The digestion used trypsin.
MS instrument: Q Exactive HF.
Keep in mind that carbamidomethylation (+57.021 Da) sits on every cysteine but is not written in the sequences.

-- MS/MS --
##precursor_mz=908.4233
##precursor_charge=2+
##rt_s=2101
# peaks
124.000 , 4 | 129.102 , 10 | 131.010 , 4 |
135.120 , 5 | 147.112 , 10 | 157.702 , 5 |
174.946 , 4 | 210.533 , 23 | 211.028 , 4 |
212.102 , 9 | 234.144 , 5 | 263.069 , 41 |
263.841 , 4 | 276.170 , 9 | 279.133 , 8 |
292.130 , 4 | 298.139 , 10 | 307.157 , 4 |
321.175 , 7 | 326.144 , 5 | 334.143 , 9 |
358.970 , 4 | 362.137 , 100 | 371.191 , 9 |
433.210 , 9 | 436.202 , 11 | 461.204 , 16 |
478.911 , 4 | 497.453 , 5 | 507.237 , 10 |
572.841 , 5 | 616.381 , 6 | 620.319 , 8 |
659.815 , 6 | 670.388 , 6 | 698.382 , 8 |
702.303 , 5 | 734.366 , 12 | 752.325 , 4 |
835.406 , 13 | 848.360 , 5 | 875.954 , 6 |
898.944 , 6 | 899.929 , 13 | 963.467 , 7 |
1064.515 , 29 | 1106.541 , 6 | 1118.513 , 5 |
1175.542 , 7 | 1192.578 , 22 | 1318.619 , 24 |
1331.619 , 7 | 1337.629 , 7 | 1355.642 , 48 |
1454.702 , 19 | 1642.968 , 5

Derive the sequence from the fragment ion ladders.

Precursor neutral mass is 1814.832 Da (m/z 908.4233, charge state 2+).

Stepping through the y ions from the C-terminus, beginning from water plus a proton (19.018):
y1 147.112: +128.094 = K
y2 234.144: +87.032 = S
y3 321.175: +87.031 = S
y4 436.202: +115.027 = D
y5 507.237: +71.035 = A
y6 620.319: +113.082 = L/I
y7 734.366: +114.047 = N
y8 835.406: +101.040 = T
y9 963.467: +128.061 = Q
y10 1064.515: +101.048 = T
y11 1192.578: +128.063 = Q
y12 1355.642: +163.064 = Y
y13 1454.702: +99.060 = V
Final y -> MH+: 361.14 = a gap that this step does not resolve

b series (read from the N-terminus; start 1.007, a proton):
b2 263.069: +262.062 = a gap that fits D + M(+15.99), or M + M (order open)
b3 362.137: +99.068 = V
b4 461.204: +99.067 = V
b6 752.325: +291.121 = a gap that fits Q + Y (order open)

Putting the steps together: [262.062 Da]VVYQTQTNLADSSK. This is not a full sequence. L stands for leucine or isoleucine, which have the same mass.

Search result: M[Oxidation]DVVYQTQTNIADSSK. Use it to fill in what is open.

262.062 = M[Oxidation]D (calculated 262.062)
The whole peptide comes to 1814.836 Da, against 1814.832 measured.

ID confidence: 99%
Annotation:
y1 +K: 147.112
y2 +S: 234.144
y3 +S: 321.175
y4 +D: 436.202
y5 +A: 507.237
y6 +I: 620.319
y7 +N: 734.366
y8 +T: 835.406
y9 +Q: 963.467
y10 +T: 1064.515
y11 +Q: 1192.578
y12 +Y: 1355.642
y13 +V: 1454.702
b2 +M[Oxidation]D: 263.069
b3 +V: 362.137
b4 +V: 461.204
b6 +YQ: 752.325
y1-H2O: 129.102
y11-NH3: 1175.542
y12-H2O: 1337.629
b3-CH4SO: 298.139
a3: 334.143
a4: 433.210
int(YQ): 292.130